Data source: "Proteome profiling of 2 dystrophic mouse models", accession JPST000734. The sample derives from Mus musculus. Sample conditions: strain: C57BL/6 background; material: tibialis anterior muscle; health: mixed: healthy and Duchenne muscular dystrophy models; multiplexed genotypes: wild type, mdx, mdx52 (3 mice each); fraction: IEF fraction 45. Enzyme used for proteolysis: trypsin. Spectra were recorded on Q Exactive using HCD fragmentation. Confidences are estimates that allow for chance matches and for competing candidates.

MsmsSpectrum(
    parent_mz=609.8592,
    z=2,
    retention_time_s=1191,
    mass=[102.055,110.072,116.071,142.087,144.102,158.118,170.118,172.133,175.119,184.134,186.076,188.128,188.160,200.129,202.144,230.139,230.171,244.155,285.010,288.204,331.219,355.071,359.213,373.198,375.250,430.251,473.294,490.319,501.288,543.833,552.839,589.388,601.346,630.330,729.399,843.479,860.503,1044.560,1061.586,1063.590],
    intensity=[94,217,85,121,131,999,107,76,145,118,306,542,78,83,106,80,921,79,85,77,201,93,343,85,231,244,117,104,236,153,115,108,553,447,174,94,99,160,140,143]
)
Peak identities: 490.32 y2 +K[TMT6plex]N | 589.39 y3 +V | 860.50 y6 +AAE | 359.21 b1 +[TMT6plex]-E | 430.25 b2 +A | 501.29 b3 +A | 630.33 b4 +E | 729.40 b5 +V | 543.83 b6(2+) +K[TMT6plex] | 843.48 y6-NH3 | 331.22 a1 | 473.29 a3 | 601.35 p-NH3(2+) | 102.06 E immonium | 230.17 intact tag
Ranked matches:
* [TMT6plex]-EAAEVK[TMT6plex]N	99%
Modified residues: a TMT 6/10/11-plex tag on the N-terminus and a TMT 6/10/11-plex tag on K6; Calculated monoisotopic mass: 1217.7021 Da; Error: +1.4 ppm; Intensity explained: 47%; Source protein: Mitochondrial proton/calcium exchanger protein (Letm1, Q9Z2I0); Protein positions: 732-738; Neutral mass: 1217.704 Da; Residues the ladder does not order: none